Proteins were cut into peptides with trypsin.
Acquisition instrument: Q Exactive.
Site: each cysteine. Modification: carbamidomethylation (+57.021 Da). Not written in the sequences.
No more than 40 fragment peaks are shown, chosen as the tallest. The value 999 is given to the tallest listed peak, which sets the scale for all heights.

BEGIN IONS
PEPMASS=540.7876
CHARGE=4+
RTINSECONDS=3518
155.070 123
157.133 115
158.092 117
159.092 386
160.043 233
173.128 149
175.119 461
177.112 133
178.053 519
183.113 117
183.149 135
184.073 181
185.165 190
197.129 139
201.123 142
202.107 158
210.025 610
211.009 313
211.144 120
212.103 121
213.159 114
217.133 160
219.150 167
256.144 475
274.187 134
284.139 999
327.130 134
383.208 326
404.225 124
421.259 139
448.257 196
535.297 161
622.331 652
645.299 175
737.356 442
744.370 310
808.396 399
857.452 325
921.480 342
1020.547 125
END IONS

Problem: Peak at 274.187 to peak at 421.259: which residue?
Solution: Gap 147.072: phenylalanine (F), residue mass 147.068.

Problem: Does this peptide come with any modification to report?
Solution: The answer is no.

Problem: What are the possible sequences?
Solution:
#1 CKEVQVIPWVLADSNFVR	99%

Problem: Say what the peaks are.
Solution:
y1-NH3	158.092
imm W	159.092
y1	175.119
internal-IP-CO	183.149
internal-VI-CO	185.165
internal-IP	211.144
internal-VI	213.159
internal-PW-CO	256.144
y2	274.187
internal-PW	284.139
internal-PWV	383.208
y3-NH3	404.225
y3	421.259
y4	535.297
y5	622.331
b5	645.299
y6	737.356
b6	744.370
y7	808.396
b7	857.452
y8	921.480
y9	1020.547

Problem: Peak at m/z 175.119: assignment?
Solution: The annotation at m/z 175.119 is y1, which stands for the last residue (R), charge 1+.

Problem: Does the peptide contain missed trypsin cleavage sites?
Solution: The peptide has 1, after K2.

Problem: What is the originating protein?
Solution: Cytoplasmic polyadenylation element-binding protein 1-A (cpeb1-a, Q91572), residues 405 to 422 (other genes whose proteins hold it: 3).